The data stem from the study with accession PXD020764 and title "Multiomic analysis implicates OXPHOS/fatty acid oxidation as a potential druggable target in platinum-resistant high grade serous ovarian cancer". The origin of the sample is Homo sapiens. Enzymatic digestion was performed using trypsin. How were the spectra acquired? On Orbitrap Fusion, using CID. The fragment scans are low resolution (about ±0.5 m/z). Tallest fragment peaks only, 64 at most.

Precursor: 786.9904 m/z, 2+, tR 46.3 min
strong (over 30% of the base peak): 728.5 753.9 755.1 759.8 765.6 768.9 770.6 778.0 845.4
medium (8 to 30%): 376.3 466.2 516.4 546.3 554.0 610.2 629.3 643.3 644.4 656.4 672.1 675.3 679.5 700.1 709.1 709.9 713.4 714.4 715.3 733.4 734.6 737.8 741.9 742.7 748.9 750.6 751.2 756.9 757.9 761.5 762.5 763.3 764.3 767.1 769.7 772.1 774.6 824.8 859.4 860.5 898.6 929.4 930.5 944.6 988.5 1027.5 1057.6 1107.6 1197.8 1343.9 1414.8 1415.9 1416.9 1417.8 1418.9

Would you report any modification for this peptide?
Yes. On the peptide: a TMT 6/10/11-plex tag on the N-terminus, acetylation on K9 and a TMT 6/10/11-plex tag on K10.

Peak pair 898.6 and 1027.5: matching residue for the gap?
That is a gap of 128.9, so it matches glutamate (E) (residue mass 129.0).

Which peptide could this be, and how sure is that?
[TMT6plex]-ASQLVGIEK[Acetyl]K[TMT6plex] [99%]

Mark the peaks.
376.3 → y1+
546.3 → y2+
675.3 → y3+
845.4 → y5+
944.6 → y6+
1057.6 → y7+
516.4 → b3+
629.3 → b4+
728.5 → b5+
898.6 → b7+
1027.5 → b8+
1197.8 → b9+
770.6 → y4-H2O+
778.0 → precursor-H2O++